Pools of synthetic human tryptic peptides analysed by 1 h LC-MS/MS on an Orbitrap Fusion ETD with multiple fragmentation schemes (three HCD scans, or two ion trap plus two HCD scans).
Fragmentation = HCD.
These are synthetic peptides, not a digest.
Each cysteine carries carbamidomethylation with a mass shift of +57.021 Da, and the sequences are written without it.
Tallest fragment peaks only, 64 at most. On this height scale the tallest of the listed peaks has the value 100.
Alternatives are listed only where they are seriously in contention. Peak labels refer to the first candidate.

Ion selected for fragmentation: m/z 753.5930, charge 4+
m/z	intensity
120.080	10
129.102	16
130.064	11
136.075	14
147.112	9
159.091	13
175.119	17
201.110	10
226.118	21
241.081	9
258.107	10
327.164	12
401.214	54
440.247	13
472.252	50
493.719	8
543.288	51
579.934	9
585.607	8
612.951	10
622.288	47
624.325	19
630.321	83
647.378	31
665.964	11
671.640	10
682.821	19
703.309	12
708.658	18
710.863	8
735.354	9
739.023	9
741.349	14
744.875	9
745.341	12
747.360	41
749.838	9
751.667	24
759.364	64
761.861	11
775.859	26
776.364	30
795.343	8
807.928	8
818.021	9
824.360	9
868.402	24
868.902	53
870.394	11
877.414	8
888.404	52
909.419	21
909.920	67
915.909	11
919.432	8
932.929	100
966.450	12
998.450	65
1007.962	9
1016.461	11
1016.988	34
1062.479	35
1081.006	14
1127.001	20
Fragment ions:
- 175.119: y1 +R
- 401.214: y3 +PE
- 201.110: y3²⁺
- 472.252: y4 +A
- 543.288: y5 +A
- 630.321: y6 +S
- 759.364: y7 +E
- 888.404: y8 +E
- 1016.461: y9 +Q
- 824.360: y13²⁺
- 493.719: b8²⁺
- 682.821: b11²⁺ +LQH
- 775.859: b12²⁺ +W
- 868.902: b13²⁺ +W
- 932.929: b14²⁺ +Q
- 622.288: b14³⁺
- 998.450: b15²⁺ +M
- 665.964: b15³⁺
- 1062.479: b16²⁺ +Q
- 708.658: b16³⁺
- 1127.001: b17²⁺ +E
- 751.667: b17³⁺
- 741.349: y7-H2O
- 870.394: y8-H2O
- 258.107: QE internal
- 327.164: SAAP internal
- 120.080: immonium F
- 159.091: immonium W
- 776.364: b12²⁺ M+1
Proposed peptide: AFSRHEEELQHWWQMQEESAAPER (99%)
Modified residues: none
Chemical formula: C131H187N39O42S
Calculated mass: 3010.3417 Da
Error: +0.4 ppm
Neutral mass: 3010.343 Da